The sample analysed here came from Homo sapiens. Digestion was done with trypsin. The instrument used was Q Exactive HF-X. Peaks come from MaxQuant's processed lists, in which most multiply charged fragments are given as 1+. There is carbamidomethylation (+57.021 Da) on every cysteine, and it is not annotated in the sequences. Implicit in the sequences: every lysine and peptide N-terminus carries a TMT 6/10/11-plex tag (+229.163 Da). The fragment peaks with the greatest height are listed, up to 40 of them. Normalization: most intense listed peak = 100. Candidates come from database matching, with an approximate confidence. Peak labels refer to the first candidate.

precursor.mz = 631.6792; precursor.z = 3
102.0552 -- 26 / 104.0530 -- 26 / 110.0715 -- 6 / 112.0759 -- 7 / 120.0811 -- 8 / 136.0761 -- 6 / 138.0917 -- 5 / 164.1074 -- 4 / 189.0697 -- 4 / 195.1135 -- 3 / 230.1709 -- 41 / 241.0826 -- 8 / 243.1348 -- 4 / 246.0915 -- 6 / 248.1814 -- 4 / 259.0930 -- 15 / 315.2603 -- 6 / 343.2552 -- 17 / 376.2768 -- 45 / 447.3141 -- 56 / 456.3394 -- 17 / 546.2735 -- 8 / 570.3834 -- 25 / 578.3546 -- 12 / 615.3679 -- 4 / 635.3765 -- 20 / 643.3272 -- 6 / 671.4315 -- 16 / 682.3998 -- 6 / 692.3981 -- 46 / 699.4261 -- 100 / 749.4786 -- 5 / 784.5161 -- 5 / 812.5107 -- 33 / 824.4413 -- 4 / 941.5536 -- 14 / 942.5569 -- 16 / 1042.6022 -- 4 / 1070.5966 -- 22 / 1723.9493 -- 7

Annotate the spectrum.
imm E = 102.0552 | imm M = 104.0530 | internal MG = 189.0697 | whole tag = 230.1709 | internal EE-18 = 241.0826 | internal EI = 243.1348 | internal MGG = 246.0915 | internal EE = 259.0930 | a1 = 315.2603 | b1 = 343.2552 | y1 = 376.2768 | y2 = 447.3141 | b2 = 456.3394 | b3 = 570.3834 | y3 = 578.3546 | y4 = 635.3765 | a4 = 671.4315 | b4-17 = 682.3998 | y5 = 692.3981 | b4 = 699.4261 | a5 = 784.5161 | b5 = 812.5107 | b6 = 941.5536 | b6 M+1 = 942.5569 | a7 = 1042.6022 | b7 = 1070.5966

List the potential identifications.
LINEIEEMGGMAK (very strong, 99%)

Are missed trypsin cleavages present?
Missed cleavages: none.

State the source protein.
Methylmalonyl-CoA mutase, mitochondrial (MMUT, P22033), residues 445 to 457.

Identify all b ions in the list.
b1, b2, b3, b4, b5, b6 and b7.

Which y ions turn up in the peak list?
y1, y2, y3, y4 and y5.